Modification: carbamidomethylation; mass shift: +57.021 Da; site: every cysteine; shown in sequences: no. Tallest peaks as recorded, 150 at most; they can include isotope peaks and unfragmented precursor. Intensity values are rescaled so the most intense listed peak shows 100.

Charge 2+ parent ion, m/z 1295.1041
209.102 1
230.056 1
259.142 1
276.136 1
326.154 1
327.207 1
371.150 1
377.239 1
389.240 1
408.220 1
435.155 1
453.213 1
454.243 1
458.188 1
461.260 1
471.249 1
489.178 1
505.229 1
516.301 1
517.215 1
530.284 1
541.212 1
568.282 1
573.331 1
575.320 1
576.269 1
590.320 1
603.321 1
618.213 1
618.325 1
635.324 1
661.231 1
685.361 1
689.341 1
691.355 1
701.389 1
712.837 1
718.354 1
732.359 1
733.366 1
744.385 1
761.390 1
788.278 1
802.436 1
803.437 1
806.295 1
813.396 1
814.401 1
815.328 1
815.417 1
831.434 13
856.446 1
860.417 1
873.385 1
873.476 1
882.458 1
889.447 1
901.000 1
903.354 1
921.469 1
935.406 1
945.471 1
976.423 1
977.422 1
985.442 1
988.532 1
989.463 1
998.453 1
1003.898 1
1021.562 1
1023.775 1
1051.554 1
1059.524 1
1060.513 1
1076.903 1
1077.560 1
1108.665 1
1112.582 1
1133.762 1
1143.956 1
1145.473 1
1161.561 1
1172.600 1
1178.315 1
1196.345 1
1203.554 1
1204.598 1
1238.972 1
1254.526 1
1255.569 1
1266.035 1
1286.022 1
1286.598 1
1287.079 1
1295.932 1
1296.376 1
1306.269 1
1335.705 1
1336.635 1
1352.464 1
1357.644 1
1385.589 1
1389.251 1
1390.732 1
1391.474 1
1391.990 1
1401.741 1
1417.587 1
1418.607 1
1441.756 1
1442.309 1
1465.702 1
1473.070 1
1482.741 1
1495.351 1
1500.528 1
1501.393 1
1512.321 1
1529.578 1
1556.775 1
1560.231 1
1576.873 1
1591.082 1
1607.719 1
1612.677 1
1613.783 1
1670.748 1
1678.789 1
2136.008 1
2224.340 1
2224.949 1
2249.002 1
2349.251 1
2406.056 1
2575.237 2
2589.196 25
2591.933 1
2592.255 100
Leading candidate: IAASQFNVPMLYFMGDDDGQLEK, toss-up, 60%; or none of these, toss-up, 40%
Measured neutral mass: 2588.194 Da
Matched peaks: 389.240 is y3 | 471.249 is b5 | 618.325 is b6 | 689.341 is y6 | 732.359 is b7 | 803.437 is a8 | 814.401 is b8-17 | 831.434 is b8 | 976.423 is y9 | 977.422 is y17-18^2+ | 1059.524 is b10 | 1172.600 is b11 | 1254.526 is y11 | 1286.598 is parent-17^2+ | 1417.587 is y12 | 1465.702 is b13-17 | 1482.741 is b13 | 1613.783 is b14 | 2589.196 is parent

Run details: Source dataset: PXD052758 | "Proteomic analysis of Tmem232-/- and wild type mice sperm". The sample material stems from Mus musculus. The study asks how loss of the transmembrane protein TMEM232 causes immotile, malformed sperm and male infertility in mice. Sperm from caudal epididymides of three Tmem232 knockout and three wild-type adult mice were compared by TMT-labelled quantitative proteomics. Experimental condition: material: sperm from caudal epididymis; time: 8 weeks old; multiplexed genotypes: Tmem232 knockout and wild type. The enzyme used for digestion was trypsin. Run on timsTOF Pro. Fragment peaks have been charge-reduced to 1+ wherever their charge could be determined.